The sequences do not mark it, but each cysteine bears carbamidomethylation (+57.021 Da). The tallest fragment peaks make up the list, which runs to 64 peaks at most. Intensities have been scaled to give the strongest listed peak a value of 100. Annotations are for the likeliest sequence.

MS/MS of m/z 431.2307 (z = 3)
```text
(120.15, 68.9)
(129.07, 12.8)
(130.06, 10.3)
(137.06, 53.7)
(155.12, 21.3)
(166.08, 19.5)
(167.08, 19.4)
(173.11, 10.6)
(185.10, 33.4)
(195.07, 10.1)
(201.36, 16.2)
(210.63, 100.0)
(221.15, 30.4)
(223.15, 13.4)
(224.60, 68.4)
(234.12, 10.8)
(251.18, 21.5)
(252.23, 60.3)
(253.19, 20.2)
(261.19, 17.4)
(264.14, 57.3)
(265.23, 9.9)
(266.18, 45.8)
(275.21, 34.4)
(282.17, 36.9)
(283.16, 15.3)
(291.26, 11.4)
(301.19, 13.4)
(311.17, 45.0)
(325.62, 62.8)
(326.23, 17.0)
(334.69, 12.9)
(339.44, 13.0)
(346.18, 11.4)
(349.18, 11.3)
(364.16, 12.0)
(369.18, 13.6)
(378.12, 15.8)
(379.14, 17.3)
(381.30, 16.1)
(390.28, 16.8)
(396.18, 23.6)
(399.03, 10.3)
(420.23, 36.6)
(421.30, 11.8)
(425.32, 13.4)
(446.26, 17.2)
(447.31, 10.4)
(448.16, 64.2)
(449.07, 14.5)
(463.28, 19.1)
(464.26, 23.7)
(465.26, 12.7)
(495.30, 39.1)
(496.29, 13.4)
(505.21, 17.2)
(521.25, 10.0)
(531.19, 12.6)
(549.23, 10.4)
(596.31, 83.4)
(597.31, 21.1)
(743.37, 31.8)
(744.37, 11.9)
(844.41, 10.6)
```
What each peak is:
y1 +R[Label:13C(6)15N(4)] 185.10
y2 +P 282.17
y3 +N 396.18
y4 +V 495.30
y5 +T 596.31
y6 +F 743.37
y7 +T 844.41
b3 +R[Label:13C(6)15N(4)]SG 311.17
b4 +H 448.16
b4^2 224.60
b5 +T 549.23
b5^2 275.21
b6^2 +F 349.18
y2-18 264.14
y3-17 379.14
b5-18 531.19
b7-18^2 390.28
parent-18^3 425.32
Imm-F 120.15
b4 isotope 449.07
y4 isotope 496.29
y5 isotope 597.31
y6 isotope 744.37
First choice: R[Label:13C(6)15N(4)]SGHTFTVNPR[Label:13C(6)15N(4)]
Probability correct: 99%
PTMs: a heavy SILAC label on R1 and a heavy SILAC label on R11 | Precursor mass error: +0.5 ppm | Share of listed intensity explained: 45% | Cleavages seen: 8 of 10 | Protein's organism: Homo sapiens | Precursor neutral mass: 1290.670 Da

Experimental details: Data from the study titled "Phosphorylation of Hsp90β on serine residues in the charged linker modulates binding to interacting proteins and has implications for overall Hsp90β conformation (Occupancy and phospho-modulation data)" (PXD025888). Origin (species): Homo sapiens. Which instrument? Orbitrap Fusion. Low-resolution MS/MS; allow 0.5 m/z on fragment masses.